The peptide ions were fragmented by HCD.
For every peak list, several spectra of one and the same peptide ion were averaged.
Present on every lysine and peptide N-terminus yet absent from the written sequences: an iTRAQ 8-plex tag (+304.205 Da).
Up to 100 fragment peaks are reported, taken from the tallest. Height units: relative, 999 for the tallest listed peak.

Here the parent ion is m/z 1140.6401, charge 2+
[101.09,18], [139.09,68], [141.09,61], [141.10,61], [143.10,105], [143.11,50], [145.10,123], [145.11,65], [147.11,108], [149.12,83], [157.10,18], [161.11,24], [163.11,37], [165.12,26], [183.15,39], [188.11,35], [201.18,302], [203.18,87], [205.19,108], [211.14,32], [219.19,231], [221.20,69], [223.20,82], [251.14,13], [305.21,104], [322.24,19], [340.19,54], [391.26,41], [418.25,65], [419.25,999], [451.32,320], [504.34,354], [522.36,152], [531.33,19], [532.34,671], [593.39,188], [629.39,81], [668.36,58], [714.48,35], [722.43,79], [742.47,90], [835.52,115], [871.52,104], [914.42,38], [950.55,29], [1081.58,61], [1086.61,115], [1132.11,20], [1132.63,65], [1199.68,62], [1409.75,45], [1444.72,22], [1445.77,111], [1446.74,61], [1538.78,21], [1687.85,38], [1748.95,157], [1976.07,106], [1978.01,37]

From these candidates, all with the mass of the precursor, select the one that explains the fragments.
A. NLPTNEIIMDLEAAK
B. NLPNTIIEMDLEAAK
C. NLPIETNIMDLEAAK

Choice C, NLPIETNIMDLEAAK. Per candidate, the matched b and y ions number 15 for A, 14 for B and 17 for C.

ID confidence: 0.99
Annotation: 183.15 -> int. LP-CO, 211.14 -> int. LP, 305.21 -> intact tag, 340.19 -> int. PIE, 391.26 -> a1, 419.25 -> b1, 451.32 -> y1, 504.34 -> a2, 522.36 -> y2, 532.34 -> b2, 593.39 -> y3, 629.39 -> b3, 668.36 -> int. PIETNI, 714.48 -> a4, 722.43 -> y4, 742.47 -> b4, 835.52 -> y5, 871.52 -> b5, 950.55 -> y6, 1081.58 -> y7, 1086.61 -> b7, 1199.68 -> b8, 1409.75 -> y10, 1445.77 -> b10, 1748.95 -> y13